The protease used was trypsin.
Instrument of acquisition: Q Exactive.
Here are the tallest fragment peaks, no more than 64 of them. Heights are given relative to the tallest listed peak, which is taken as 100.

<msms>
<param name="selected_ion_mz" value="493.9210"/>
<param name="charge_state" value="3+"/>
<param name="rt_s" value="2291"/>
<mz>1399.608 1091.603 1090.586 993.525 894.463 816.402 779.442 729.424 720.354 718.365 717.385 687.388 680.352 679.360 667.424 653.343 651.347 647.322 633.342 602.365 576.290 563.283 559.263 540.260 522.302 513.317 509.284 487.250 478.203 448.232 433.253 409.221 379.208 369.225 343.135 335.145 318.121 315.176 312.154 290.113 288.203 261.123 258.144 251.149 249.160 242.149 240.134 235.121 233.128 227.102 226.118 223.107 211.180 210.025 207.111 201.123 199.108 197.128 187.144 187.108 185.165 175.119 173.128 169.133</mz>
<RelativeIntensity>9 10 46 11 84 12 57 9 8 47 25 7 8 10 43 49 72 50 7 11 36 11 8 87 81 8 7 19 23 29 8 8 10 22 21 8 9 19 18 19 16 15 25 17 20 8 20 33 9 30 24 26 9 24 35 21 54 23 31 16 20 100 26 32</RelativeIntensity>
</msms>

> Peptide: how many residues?
Residue count: 12.

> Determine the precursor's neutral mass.
The value is 1478.741 Da, the product of (m/z − 1.00728) and 3.

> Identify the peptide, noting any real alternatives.
1. YPEPVDKEAYIR [0.99]

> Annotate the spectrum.
| m/z | ion |
|---|---|
| 175.119 | y1 |
| 233.128 | a2 |
| 261.123 | b2 |
| 288.203 | y2 |
| 312.154 | internal-PVD |
| 433.253 | y3-H2O |
| 522.302 | y4 |
| 651.347 | y5 |
| 779.442 | y6 |
| 894.463 | y7 |
| 993.525 | y8 |
| 1090.586 | y9 |

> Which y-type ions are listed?
y1, y2, y4, y5, y6, y7, y8 and y9.

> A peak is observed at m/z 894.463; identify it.
m/z 894.463 is y7: the last 7 residues (DKEAYIR), charge 1+.

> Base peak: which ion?
The ion observed at m/z 175.119 is y1. It represents the last residue (R), charge 1+.